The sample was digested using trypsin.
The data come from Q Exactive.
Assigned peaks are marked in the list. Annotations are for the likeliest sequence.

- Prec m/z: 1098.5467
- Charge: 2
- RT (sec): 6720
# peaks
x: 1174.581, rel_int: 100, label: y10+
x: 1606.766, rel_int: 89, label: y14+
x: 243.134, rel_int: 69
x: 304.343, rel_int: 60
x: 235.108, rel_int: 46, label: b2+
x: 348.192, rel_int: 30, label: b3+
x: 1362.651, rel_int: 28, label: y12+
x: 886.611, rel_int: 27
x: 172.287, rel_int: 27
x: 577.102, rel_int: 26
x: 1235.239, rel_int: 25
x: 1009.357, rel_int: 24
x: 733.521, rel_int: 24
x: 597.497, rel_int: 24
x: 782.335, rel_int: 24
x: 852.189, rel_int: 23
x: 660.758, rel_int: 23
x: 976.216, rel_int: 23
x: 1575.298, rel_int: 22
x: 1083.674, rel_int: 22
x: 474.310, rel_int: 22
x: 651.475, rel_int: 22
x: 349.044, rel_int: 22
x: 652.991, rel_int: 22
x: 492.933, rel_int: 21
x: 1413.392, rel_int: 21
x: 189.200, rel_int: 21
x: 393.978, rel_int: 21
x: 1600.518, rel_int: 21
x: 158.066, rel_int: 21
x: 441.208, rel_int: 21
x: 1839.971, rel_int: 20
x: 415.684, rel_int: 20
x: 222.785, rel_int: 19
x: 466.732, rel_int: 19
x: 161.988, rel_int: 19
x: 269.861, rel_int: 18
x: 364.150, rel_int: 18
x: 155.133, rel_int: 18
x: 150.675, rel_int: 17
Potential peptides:
- SFLELPFGMPNFQAIEEAR | probable, 90%
Formula: C101H150N24O29S | Cleavages seen: 5 of 18 | Neutral mass: 2195.079 Da